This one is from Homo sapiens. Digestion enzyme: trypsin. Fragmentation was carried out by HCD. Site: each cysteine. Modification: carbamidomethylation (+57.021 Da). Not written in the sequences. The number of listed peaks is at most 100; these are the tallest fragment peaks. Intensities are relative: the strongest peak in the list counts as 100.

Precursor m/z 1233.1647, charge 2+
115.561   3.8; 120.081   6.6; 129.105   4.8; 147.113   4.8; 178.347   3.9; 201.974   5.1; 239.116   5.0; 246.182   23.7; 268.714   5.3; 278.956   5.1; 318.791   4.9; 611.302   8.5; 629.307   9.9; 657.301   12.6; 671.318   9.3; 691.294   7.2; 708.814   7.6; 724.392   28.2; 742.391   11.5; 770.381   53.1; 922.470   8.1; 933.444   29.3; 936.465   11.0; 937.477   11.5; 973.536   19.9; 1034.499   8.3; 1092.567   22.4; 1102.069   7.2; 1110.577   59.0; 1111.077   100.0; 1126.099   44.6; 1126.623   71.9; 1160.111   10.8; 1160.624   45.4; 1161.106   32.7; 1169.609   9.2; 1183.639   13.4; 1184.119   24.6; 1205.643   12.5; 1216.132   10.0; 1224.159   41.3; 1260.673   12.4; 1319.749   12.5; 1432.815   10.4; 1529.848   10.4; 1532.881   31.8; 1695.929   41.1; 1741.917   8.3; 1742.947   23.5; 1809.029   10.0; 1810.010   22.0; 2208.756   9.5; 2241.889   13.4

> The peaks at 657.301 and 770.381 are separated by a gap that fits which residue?
The residue matching the gap of 113.080 is leucine or isoleucine (L/I), residue mass 113.084.

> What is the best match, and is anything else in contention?
VDGFTHLYTLILRPDLSYDVK
Estimated confidence: 0.99
Close rivals: none found

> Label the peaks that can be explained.
imm. F (120.081); y1 (147.113); int TH (239.116); y2 (246.182); y5 (611.302); a6 (629.307); b6 (657.301); int PDLSYD (691.294); y6 (724.392); a7 (742.391); b7 (770.381); b8 (933.444); y8 (936.465); y16 2+ (973.536); b9 (1034.499); y9 (1092.567); b19-NH3 2+ (1102.069); b19 2+ (1110.577); b19 2+ isotope (1111.077); y19 2+ (1126.099); b20 2+ (1160.111); y20 2+ (1183.639); y10 (1205.643); prec-H2O 2+ (1224.159); b11 (1260.673); b13 (1529.848); y13 (1532.881); y14 (1695.929); b15 (1741.917); y15 (1809.029)

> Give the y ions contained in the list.
y1, y2, y5, y6, y8, y9, y10, y13, y14, y15, y16, y19 and y20.

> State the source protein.
Calreticulin-3 (CALR3, Q96L12), residues 165 to 185.

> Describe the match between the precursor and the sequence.
From the calculated m/z, 1233.1574, an error of +5.9 ppm follows.

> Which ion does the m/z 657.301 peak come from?
The annotation at m/z 657.301 is b6, which stands for the first 6 residues (VDGFTH), charge 1+.